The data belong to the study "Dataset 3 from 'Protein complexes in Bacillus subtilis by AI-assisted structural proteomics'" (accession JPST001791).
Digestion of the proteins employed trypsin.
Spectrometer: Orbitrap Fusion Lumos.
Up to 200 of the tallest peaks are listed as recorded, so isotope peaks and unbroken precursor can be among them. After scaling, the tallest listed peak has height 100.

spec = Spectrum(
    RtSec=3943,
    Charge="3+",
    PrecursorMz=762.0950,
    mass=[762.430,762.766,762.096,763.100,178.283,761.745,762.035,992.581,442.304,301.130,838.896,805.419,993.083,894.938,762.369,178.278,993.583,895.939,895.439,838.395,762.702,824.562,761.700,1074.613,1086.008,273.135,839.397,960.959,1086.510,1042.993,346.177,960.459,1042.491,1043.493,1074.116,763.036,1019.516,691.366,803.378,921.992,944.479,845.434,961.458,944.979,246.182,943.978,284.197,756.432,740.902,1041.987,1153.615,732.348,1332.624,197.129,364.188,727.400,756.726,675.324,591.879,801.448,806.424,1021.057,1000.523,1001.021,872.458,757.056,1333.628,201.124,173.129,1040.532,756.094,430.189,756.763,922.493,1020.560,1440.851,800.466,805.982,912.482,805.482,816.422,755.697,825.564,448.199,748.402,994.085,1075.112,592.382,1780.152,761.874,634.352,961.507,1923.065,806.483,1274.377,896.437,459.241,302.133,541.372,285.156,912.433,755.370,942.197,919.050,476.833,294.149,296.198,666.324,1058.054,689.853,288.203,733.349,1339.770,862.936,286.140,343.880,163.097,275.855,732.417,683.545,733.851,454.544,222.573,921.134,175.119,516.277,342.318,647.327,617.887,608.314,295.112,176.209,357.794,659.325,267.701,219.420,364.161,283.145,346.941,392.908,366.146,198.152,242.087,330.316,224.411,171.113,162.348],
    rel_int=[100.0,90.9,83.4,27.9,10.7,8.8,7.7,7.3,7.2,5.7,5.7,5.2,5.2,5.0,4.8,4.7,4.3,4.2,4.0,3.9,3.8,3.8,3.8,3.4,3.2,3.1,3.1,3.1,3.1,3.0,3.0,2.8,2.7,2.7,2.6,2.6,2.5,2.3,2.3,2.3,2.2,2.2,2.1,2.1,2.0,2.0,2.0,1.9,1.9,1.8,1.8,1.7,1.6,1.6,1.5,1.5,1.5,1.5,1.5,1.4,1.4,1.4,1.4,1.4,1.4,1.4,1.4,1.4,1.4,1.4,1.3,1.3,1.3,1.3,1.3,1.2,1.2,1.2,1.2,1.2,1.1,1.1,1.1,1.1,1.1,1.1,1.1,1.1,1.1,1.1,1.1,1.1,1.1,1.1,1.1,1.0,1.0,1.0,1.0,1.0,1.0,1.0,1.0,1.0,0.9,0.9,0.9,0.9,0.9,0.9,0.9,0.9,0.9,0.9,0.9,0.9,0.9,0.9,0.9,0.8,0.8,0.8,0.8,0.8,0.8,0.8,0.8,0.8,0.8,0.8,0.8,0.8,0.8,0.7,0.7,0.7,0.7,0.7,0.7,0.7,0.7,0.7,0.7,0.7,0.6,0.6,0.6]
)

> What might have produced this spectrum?
HYFNIGIAADTEKGLLVPVVK
Posterior probability: 99%
Also possible: none

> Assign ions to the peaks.
* 246.182 = y2
* 173.129 = y3++
* 442.304 = y4
* 541.372 = y5
* 824.562 = y8
* 476.833 = y9++
* 591.879 = y11++
* 805.482 = y16++
* 919.050 = y18++
* 992.581 = y19++
* 1074.116 = y20++
* 301.130 = b2
* 448.199 = b3
* 675.324 = b5
* 732.348 = b6
* 845.434 = b7
* 1332.624 = b12
* 872.458 = b16++
* 921.992 = b17++
* 430.189 = b3-H2O
* 961.507 = b18-H2O++
* 273.135 = a2
* 647.327 = a5
* 756.094 = precursor-H2O+++
* 762.096 = precursor+++
* 284.197 = int(IGI)
* 285.156 = int(NIG)
* 296.198 = int(VPV)
* 302.133 = b2 isotope
* 592.382 = y11++ isotope
* 733.349 = b6 isotope
* 756.432 = precursor-H2O+++ isotope
* 756.763 = precursor-H2O+++ 2nd isotope
* 762.430 = precursor+++ isotope
* 762.766 = precursor+++ 2nd isotope
* 763.100 = precursor+++ 3rd isotope
* 805.982 = y16++ isotope
* 806.483 = y16++ 2nd isotope
* 825.564 = y8 isotope
* 922.493 = b17++ isotope
* 993.083 = y19++ isotope
* 993.583 = y19++ 2nd isotope
* 994.085 = y19++ 3rd isotope
* 1074.613 = y20++ isotope
* 1075.112 = y20++ 2nd isotope
* 1333.628 = b12 isotope